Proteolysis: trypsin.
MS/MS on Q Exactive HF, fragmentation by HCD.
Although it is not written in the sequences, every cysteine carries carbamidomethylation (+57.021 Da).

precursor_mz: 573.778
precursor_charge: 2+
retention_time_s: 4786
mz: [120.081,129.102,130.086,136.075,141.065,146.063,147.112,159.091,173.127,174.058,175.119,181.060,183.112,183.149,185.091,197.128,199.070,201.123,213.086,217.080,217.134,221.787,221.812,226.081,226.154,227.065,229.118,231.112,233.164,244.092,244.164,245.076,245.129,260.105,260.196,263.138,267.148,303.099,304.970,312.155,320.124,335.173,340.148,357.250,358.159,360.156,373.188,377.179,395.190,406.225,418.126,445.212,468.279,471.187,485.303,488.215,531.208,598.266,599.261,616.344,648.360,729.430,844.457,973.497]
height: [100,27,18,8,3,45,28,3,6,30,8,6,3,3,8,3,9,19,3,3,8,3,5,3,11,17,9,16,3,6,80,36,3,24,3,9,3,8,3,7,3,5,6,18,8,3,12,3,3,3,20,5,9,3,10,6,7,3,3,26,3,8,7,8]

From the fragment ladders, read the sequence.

With m/z 573.778 and charge 2+, the precursor has a neutral mass of 1145.541 Da.

y ladder, read from the C-terminal end, beginning with water plus a proton (19.018):
y1 147.112: +128.094 = K
y2 244.164: +97.052 = P
y3 357.250: +113.086 = L/I
y4 485.303: +128.053 = Q
y5 616.344: +131.041 = M
y6 729.430: +113.086 = L/I
y7 844.457: +115.027 = D
y8 973.497: +129.040 = E
Gap between the last y ion and the whole peptide (MH+): 173.05 = M with the terminal +42.01

b series from the N-terminal end, starting value H+ (1.007):
b1 174.058: +173.051 = M with the terminal +42.01
b2 303.099: +129.041 = E
b3 418.126: +115.027 = D
b4 531.208: +113.082 = L/I

The match is the peptide (+42.01)-MEDIMQLPK. Its calculated mass is 1145.546 Da. Telling L from I takes more than these masses.

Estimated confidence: 0.99
Annotated peaks: y2 = 244.164 | a1 = 146.063 | internal ED = 245.076 | b1 = 174.058 | y1 = 147.112 | y1-H2O = 129.102 | y5 = 616.344 | internal MQ = 260.105 | b3 = 418.126 | internal DI-CO = 201.123 | y3 = 357.250 | y1-NH3 = 130.086 | internal ED-H2O = 227.065 | internal IMQ = 373.188 | y2-H2O = 226.154 | y4 = 485.303 | y4-NH3 = 468.279 | internal DI = 229.118 | b2 = 303.099 | internal EDI = 358.159 | y6 = 729.430 | internal IM-CO = 217.134 | y8 = 973.497 | y7 = 844.457 | b4 = 531.208 | internal DIMQ = 488.215 | internal EDI-H2O = 340.148 | internal DIM = 360.156 | internal IM = 245.129 | internal ED-CO = 217.080